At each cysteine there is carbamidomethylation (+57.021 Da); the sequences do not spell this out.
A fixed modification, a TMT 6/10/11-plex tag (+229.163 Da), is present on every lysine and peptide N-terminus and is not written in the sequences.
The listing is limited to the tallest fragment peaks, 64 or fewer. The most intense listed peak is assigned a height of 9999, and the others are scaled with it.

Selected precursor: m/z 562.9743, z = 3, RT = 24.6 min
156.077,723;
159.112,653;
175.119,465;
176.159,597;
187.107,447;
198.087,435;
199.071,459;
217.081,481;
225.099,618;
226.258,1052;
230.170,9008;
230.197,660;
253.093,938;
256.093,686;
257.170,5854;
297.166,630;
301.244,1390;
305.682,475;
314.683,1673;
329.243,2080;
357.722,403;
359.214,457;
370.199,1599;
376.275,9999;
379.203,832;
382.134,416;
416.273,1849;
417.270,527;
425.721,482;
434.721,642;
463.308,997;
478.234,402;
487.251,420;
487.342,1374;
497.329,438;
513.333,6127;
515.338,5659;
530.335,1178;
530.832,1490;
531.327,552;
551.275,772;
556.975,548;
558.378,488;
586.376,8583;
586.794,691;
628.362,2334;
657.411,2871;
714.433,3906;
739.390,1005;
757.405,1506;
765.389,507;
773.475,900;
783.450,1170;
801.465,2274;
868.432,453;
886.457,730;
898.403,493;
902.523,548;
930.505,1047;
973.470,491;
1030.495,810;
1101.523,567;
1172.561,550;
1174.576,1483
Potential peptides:
#1 VSVAAGSEEDHK (prob. 0.99)
PTMs: only the fixed ones; Chemical formula: C66[13C]8H121N17[15N]2O25; Monoisotopic mass: 1685.8990 Da; Precursor mass error: +1.2 ppm; Bonds covered: 11 of 11; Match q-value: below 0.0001; Protein: DNA-directed RNA polymerase I subunit RPA49 (POLR1E, Q9GZS1); Protein positions: 384-395
Explained peaks:
SV-CO internal 159.112
SV internal 187.107
SE-H2O internal 199.071
SE internal 217.081
DH-CO internal 225.099
cleaved tag 230.170
DH internal 253.093
y2++ 257.170
a1+ 301.244
y3-H2O++ 305.682
y3++ 314.683
b1+ 329.243
y4-H2O++ 370.199
y1+ 376.275
y4++ 379.203
EDH internal 382.134
b2+ 416.273
y5-H2O++ 434.721
y6-H2O++ 478.234
y6++ 487.251
a3+ 487.342
b3-H2O+ 497.329
y2+ 513.333
b3+ 515.338
y8++ 551.275
p-H2O+++ 556.975
a4+ 558.378
b4+ 586.376
y9++ 586.794
y3+ 628.362
b5+ 657.411
b6+ 714.433
y4-H2O+ 739.390
y4+ 757.405
a7+ 773.475
b7-H2O+ 783.450
b7+ 801.465
y5-H2O+ 868.432
y5+ 886.457
b8+ 930.505
y6+ 973.470
y7+ 1030.495
y8+ 1101.523
y9+ 1172.561
b10+ 1174.576

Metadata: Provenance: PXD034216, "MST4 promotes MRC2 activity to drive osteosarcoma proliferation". The specimen is from Homo sapiens. Experimental condition: strain: SaOS-2; material: osteosarcoma cells; tmt mix: MST4 overexpression and empty vector control, three replicates each. Proteins were digested with trypsin. Instrument = Orbitrap Fusion; fragmentation = HCD.